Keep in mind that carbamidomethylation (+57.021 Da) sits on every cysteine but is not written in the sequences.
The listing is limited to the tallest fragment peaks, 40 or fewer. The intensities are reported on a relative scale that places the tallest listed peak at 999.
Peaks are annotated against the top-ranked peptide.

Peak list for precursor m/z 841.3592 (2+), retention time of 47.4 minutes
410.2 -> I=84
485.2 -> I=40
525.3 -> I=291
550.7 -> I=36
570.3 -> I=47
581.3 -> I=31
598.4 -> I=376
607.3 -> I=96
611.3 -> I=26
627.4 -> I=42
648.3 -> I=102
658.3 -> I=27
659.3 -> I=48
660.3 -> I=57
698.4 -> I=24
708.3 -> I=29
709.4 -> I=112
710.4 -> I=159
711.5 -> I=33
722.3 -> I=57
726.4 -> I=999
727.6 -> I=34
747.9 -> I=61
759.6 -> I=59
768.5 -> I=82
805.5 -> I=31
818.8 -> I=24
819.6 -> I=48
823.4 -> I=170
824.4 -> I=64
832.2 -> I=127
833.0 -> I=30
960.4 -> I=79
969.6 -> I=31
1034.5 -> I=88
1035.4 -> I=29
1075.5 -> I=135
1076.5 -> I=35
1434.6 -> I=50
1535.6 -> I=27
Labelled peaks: 607.3 [y5], 722.3 [y6], 1034.5 [y9], 648.3 [b5], 960.4 [b8], 1075.5 [b9], 1434.6 [b12], 1535.6 [b13], 768.5 [b13²⁺], 1035.4 [y9 M+1], 1076.5 [b9 M+1]
Peptide matches:
  RDFNDPSQDPDFTQ: 0.90
Modifications: none
Chemical formula: C71H100N20O28
Backbone bonds with an ion: 5 of 13
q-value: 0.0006
Observed mass: 1680.704 Da
Specificity: one end was not made by the enzyme
Stretches of unproven order: R1-D5, P6-Q8, P10-F12

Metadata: The sample analysed here came from Homo sapiens. The sample: method: Orbitrap Fusion Lumos, chymotrypsin digest, CID. Digestion protease: chymotrypsin. Fragmentation technique: CID. Fragment m/z values are accurate only to about 0.5.